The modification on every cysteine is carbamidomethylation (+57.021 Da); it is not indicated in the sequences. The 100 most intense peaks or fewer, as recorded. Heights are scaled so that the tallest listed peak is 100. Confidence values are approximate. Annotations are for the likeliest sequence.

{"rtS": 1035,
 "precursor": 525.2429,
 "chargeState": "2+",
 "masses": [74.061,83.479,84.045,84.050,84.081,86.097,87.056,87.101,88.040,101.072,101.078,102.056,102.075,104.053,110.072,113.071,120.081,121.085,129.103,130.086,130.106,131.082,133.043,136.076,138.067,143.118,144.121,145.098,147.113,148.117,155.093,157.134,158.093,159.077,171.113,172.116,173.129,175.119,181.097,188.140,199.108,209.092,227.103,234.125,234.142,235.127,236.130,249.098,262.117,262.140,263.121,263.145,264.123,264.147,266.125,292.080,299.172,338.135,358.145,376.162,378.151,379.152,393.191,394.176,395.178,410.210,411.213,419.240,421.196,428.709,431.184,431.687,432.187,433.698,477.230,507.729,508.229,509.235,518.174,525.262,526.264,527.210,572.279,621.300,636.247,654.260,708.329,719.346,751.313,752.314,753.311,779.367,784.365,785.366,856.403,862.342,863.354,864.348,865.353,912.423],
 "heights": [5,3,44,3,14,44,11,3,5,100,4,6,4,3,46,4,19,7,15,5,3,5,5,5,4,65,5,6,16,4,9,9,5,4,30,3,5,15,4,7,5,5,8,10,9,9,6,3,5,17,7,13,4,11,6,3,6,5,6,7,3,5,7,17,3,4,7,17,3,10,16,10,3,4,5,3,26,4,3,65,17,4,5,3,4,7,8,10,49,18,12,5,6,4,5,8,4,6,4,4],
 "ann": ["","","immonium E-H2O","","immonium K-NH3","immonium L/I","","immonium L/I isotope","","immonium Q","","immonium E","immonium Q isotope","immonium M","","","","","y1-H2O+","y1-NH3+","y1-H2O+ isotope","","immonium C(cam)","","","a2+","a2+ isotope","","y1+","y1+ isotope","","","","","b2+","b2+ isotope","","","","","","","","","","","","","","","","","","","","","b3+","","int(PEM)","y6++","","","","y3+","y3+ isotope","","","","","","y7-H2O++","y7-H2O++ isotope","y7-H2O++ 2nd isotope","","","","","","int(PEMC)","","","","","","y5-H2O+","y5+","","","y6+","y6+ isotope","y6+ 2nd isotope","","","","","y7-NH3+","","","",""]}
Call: GLQPEMCSK 0.99
Modified residues: only the fixed ones | Mass error: +2.9 ppm | Matched intensity: 49% | Cleavages seen: 5 of 8 | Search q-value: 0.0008 | Neutral mass: 1048.471 Da | Order not shown by the fragments: G1-L2, E5-M6, C7-S8

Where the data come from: Protease for the digest: trypsin. Fragmentation = HCD.